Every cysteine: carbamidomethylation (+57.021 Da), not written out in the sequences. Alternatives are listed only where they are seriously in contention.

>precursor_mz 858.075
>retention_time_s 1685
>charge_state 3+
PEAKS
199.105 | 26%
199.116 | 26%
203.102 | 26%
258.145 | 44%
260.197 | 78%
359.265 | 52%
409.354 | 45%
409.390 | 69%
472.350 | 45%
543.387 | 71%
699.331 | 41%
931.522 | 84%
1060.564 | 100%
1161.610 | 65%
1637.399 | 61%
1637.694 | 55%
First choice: SGLSEGSVTCSSASTTEDCIALVLK
ID confidence: probable
Mods: only the fixed ones | Matched intensity: 68% | Backbone bonds with an ion: 8 of 24 | Protein: Lactotransferrin (LTF, P02788) | Position in protein: 381-405 | Precursor neutral mass: 2571.203 Da | Specificity: one end was not made by the enzyme | Order not fixed by the main ion series: S1-L3, S4-T15, D18-I20, L24-K25
Assigned peaks:
ion	m/z
int TT	203.102
b(3)+	258.145
y(2)+	260.197
y(3)+	359.265
y(4)+	472.350
y(5)+	543.387
b(8)-H2O+	699.331
y(8)+	931.522
y(9)+	1060.564
y(10)+	1161.610

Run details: Sample source (organism): Homo sapiens. The sample: material: neutrophil extracellular trap proteins (nuclease-released); treatment: PMA (phorbol 12-myristate 13-acetate); dose: 50 nM; time: 4 h stimulation; medium: RPMI 1640 with 2% human AB serum. Enzymatic digestion was performed using trypsin. Spectra from Q Exactive.